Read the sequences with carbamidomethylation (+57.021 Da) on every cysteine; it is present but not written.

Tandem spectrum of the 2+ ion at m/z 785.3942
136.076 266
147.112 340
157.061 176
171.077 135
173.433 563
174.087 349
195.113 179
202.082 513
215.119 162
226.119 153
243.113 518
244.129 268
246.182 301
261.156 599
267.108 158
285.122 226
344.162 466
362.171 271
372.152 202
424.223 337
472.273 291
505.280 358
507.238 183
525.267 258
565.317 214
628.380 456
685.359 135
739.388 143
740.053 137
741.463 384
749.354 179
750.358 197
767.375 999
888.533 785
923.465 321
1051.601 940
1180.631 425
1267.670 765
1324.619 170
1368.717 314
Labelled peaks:
- 136.076: immonium Y
- 147.112: y(1)
- 174.087: a(2)
- 202.082: b(2)
- 246.182: y(2)
- 285.122: b(3)-H2O
- 372.152: b(4)-H2O
- 424.223: internal-YFI
- 472.273: y(4)
- 628.380: y(5)
- 741.463: y(6)
- 888.533: y(7)
- 1051.601: y(8)
- 1180.631: y(9)
- 1267.670: y(10)
- 1324.619: b(11)
- 1368.717: y(11)
Likeliest peptide: NSTSEYFIRPEVK
Conf.: toss-up, 45%
Also possible: NSTSEYFLRPEVK - toss-up, 45%
These differ only by I and L, which have the same mass.

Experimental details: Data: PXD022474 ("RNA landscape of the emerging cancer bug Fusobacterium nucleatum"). Organism(s): Fusobacterium nucleatum subsp. nucleatum ATCC 23726. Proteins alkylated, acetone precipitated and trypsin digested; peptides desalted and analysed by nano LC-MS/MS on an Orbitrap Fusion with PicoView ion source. Experimental condition: strain: ATCC 23726. Digestion was done with trypsin. Spectra were recorded on Orbitrap Fusion using HCD fragmentation.